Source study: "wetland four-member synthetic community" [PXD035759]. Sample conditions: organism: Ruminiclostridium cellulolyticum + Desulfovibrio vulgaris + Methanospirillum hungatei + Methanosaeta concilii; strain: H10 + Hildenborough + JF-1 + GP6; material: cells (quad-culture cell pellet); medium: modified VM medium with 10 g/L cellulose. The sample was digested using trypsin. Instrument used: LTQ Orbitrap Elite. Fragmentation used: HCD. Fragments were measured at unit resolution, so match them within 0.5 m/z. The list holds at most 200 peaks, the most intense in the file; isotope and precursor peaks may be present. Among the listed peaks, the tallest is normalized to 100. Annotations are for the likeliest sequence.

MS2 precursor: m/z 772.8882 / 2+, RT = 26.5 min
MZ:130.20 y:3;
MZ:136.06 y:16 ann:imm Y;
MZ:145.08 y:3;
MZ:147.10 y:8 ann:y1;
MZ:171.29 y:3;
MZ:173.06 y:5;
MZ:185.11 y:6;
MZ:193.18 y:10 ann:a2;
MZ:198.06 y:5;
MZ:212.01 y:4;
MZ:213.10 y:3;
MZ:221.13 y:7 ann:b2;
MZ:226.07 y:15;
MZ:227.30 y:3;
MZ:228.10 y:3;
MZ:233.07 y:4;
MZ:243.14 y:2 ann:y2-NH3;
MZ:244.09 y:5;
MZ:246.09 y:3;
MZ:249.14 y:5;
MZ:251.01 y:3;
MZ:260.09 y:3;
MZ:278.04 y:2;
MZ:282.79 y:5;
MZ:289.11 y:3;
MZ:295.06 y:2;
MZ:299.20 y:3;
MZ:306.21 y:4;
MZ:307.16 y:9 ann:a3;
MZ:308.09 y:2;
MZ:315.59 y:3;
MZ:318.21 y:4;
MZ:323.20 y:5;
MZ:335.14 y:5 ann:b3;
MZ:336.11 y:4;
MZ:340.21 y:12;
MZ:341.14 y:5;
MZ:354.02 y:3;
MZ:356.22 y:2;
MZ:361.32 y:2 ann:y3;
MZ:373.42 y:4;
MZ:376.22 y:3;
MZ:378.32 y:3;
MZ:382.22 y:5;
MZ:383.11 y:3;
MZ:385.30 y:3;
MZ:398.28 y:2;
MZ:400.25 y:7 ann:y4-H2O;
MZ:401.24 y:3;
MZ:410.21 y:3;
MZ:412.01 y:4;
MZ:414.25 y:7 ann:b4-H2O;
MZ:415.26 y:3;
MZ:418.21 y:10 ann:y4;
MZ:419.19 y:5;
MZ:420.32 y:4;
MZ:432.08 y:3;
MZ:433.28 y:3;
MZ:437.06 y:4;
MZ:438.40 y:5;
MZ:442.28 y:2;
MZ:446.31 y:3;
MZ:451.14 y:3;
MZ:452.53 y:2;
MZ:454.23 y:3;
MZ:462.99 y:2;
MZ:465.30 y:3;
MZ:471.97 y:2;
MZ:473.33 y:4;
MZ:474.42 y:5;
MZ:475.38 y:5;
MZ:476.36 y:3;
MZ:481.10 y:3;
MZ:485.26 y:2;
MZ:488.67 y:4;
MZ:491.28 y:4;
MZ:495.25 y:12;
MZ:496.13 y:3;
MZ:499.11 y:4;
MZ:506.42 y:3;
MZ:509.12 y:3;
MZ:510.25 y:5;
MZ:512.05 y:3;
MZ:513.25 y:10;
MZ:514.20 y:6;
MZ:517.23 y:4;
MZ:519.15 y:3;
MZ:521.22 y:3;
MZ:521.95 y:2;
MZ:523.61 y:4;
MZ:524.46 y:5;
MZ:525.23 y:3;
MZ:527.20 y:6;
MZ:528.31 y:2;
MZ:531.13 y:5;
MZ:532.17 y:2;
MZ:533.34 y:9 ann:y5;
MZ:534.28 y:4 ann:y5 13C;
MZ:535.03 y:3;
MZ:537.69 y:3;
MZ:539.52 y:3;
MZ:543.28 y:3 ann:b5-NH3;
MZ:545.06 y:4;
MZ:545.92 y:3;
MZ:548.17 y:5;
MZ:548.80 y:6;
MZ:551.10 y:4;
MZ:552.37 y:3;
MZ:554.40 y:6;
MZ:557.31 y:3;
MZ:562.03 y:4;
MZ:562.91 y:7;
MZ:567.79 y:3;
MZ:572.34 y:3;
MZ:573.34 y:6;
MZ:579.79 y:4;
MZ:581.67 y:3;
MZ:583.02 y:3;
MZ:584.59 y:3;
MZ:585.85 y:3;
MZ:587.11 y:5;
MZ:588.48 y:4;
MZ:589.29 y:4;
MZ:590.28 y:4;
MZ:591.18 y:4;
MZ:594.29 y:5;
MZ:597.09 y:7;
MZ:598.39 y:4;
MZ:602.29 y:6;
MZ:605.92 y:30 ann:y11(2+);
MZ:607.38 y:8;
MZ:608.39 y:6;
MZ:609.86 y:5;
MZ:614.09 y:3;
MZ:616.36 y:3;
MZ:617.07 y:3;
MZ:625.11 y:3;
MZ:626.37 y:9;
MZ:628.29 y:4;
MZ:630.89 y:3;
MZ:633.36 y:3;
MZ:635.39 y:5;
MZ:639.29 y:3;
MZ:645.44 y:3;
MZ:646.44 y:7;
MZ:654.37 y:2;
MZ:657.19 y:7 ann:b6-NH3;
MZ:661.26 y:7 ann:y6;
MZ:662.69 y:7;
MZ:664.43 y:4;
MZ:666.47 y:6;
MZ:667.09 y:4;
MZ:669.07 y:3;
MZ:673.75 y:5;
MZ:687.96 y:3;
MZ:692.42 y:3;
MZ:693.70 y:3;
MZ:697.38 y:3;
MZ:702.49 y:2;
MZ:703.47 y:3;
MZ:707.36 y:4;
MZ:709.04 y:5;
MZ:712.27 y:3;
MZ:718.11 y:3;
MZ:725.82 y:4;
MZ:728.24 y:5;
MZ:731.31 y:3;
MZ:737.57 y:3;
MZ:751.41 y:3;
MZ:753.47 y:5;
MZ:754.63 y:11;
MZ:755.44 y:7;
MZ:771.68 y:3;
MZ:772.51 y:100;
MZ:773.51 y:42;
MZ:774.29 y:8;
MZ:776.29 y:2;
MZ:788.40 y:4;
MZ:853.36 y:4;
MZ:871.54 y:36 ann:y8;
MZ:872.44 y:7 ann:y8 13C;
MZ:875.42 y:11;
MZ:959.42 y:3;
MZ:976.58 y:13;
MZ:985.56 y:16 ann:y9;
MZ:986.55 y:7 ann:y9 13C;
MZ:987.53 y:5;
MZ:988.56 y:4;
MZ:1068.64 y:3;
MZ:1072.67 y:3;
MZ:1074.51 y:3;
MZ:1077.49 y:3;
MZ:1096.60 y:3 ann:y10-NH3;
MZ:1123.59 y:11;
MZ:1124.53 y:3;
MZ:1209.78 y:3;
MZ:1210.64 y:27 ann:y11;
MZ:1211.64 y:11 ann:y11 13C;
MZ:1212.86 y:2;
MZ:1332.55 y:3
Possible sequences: {"GYNPQNPIQDGTIK": "99%"}
Formula: C67H105N19O23
Precursor mass error: -0.8 ppm
Backbone bonds with an ion: 9 of 13
Peptide ends: one end was not made by the enzyme
Order taken from the database: G1-Y2, P4-Q5, P7-I8, T12-I13